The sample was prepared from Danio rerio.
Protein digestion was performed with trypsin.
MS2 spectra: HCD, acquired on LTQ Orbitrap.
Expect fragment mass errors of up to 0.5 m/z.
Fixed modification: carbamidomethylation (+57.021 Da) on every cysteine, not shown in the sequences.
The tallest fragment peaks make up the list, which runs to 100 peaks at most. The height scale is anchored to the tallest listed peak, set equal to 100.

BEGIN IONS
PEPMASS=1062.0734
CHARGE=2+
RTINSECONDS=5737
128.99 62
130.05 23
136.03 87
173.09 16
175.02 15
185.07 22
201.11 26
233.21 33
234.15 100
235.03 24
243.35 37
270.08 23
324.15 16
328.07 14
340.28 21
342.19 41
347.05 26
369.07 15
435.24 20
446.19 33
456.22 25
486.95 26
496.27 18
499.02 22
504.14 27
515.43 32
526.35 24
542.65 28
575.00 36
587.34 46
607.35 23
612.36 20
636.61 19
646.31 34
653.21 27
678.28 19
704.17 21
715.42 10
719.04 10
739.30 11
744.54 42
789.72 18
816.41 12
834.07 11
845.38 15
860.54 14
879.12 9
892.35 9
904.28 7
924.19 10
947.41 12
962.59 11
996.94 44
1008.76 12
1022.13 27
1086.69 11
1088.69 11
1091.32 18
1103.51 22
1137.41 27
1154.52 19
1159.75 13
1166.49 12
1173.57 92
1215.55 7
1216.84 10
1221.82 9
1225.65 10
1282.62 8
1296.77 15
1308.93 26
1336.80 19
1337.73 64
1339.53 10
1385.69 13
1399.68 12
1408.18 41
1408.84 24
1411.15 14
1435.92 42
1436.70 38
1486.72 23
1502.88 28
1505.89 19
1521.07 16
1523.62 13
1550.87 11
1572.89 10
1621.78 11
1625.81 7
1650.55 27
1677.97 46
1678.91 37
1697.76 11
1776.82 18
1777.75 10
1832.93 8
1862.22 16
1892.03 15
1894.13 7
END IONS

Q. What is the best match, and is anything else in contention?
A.
  LRDFPDITSGAYVIEVISK (99%)

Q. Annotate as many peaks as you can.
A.
234.15: y2
347.05: y3
446.19: y4
270.08: b2
744.54: b6
1173.57: b11
587.34: b11^2+
1336.80: b12
1435.92: b13
1677.97: b15
1776.82: b16
128.99: y1-18
612.36: b5-17
136.03: Y immonium
1678.91: b15 iso1
1777.75: b16 iso1

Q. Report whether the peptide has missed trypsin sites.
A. 1 missed, following R2.